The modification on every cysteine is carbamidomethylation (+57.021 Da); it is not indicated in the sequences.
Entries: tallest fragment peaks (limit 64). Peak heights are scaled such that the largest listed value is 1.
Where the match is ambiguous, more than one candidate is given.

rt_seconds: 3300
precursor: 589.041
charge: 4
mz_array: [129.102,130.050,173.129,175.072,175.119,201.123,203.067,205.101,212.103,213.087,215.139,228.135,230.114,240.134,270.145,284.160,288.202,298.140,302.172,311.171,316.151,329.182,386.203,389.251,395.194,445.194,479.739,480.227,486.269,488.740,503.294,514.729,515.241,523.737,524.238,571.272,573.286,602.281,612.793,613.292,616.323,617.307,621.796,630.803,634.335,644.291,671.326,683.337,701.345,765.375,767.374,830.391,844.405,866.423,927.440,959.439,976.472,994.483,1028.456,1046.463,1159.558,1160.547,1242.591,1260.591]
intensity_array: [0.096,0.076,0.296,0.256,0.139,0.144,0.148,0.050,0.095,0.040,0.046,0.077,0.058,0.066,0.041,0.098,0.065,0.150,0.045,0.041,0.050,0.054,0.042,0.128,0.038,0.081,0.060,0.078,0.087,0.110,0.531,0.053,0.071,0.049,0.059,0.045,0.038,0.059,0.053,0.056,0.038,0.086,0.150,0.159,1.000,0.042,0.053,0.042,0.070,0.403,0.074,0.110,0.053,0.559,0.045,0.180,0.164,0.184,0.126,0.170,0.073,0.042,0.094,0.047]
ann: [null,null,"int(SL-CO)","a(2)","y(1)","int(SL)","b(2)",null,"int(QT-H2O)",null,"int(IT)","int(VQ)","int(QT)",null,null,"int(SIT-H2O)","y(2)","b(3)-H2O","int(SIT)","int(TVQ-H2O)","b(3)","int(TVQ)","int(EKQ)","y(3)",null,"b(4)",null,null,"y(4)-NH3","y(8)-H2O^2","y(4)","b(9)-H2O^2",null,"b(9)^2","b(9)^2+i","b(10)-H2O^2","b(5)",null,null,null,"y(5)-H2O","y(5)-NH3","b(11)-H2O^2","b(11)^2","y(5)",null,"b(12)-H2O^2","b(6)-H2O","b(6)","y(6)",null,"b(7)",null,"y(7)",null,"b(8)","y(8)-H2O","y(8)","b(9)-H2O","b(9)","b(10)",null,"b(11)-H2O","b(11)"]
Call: DSLEKQEESITVQTMMNTLR 0.99
Modifications: none; Calculated monoisotopic mass: 2352.1301 Da; Share of listed intensity explained: 87%; Bond coverage: 18 of 19; Species: Homo sapiens; Observed mass: 2352.135 Da; Residues whose order the peaks leave open: D1-S2

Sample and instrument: The sample was prepared from Homo sapiens. Cleaved with trypsin. Fragmented using HCD.